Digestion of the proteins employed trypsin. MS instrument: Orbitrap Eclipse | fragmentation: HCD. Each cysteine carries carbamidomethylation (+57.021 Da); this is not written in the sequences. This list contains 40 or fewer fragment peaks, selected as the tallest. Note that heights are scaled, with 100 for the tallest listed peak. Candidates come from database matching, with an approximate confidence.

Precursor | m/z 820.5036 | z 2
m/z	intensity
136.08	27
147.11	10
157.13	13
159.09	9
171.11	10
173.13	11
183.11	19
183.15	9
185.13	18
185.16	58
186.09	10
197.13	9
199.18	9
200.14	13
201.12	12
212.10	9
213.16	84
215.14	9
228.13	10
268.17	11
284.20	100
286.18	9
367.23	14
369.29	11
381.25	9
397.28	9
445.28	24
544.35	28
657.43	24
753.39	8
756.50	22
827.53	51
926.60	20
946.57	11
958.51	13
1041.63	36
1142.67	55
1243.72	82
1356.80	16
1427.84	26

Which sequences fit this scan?
VLALTTDVAVIVNAIK
Confidence in the match: 0.99
Other possibilities: none in contention

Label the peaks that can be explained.
b3 284.20, b2 213.16, y12 1243.72, a2 185.16, y11 1142.67, y8 827.53, y10 1041.63, y5 544.35, y14 1427.84, y4 445.28, y6 657.43, y7 756.50, y9 926.60, internal-LA 185.13, y13 1356.80, internal-LA-CO 157.13, a4 369.29, internal-ALT-H2O 268.17, y1 147.11, internal-NA 186.09, internal-VA 171.11, internal-ALT 286.18, internal-LT 215.14, b4 397.28, internal-LT-H2O 197.13

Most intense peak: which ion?
mz=284.20; ion=b3; description=the first 3 residues (VLA), charge 1+

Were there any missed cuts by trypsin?
No site was missed.

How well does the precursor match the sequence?
Referenced to the computed m/z of 820.5033, the error is +0.4 ppm.